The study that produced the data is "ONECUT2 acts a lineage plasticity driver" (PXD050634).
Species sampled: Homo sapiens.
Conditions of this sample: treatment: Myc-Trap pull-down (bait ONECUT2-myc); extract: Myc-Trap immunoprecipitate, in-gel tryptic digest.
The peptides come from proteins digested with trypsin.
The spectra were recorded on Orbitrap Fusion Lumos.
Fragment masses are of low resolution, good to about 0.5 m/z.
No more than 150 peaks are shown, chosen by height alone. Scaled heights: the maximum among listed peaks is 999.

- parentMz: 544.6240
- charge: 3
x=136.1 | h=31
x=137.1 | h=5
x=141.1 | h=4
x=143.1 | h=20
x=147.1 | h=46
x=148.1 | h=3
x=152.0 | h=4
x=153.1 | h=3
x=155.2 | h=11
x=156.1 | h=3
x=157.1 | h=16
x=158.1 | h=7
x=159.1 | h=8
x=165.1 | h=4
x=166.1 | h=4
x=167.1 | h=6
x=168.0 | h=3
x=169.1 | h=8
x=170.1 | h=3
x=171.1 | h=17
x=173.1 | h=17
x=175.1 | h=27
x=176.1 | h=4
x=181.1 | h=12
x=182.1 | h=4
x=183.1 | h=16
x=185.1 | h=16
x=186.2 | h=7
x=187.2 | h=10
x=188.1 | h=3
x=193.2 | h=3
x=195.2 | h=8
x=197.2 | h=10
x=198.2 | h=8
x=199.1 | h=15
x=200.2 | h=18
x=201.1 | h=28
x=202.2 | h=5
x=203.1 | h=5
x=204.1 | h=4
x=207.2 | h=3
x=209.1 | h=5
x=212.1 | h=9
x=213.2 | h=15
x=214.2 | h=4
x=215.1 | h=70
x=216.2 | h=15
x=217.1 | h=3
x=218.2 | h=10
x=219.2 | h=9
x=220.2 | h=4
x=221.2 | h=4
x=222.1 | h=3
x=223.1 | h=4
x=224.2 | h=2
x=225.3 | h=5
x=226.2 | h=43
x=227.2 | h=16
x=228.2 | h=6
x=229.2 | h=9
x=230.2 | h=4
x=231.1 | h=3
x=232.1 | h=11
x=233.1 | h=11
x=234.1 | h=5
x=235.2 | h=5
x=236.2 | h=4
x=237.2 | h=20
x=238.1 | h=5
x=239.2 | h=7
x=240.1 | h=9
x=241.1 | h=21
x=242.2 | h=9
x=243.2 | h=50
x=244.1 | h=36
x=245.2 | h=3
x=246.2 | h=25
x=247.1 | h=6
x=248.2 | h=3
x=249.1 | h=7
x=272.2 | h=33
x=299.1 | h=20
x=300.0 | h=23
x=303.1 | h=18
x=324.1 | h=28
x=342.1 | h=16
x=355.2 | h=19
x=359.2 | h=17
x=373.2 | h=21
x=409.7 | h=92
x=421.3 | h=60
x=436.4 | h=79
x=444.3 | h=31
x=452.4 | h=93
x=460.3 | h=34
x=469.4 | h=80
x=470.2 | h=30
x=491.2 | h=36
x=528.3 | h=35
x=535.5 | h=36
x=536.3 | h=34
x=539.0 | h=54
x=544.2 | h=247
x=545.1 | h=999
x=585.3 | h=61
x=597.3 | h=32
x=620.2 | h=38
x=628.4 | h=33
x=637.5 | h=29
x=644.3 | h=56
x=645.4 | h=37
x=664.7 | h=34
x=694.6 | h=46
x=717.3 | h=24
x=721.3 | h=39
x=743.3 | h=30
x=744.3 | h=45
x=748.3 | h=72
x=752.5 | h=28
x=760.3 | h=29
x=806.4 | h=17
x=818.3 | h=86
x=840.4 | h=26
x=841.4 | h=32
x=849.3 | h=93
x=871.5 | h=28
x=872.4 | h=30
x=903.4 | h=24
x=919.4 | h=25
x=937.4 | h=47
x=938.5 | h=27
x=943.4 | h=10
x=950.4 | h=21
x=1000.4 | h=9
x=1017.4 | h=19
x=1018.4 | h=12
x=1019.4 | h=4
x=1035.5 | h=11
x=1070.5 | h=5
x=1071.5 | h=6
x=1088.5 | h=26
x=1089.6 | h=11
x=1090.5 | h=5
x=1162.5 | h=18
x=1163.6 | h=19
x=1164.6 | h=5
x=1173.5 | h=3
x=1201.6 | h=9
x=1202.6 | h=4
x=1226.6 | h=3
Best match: KAAC(cam)IAEQYHTVLK
Confidence: 0.99
Modified residues: carbamidomethylation on C4 | Elemental formula: C72H118N20O21S | Calculated mass: 1630.8501 Da | Precursor mass error: +0.0 ppm | Intensity explained: 13% | Bond coverage: 11 of 13 | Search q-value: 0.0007 | Taxon: Homo sapiens | Neutral mass: 1630.850 Da | Order not shown by the fragments: A3-C4, V12-L13
Interpreted peaks: 147.1 (y1), 359.2 (y3), 460.3 (y4), 597.3 (y5), 760.3 (y6), 1017.4 (y8), 1088.5 (y9), 1201.6 (y10), 717.3 (y12++), 752.5 (y13++), 200.2 (b2), 744.3 (b7), 872.4 (b8), 1035.5 (b9), 637.5 (b11++), 743.3 (b13++), 183.1 (b2-NH3), 243.2 (a3), 136.1 (immonium Y), 1018.4 (y8 M+1), 1089.6 (y9 M+1), 1202.6 (y10 M+1)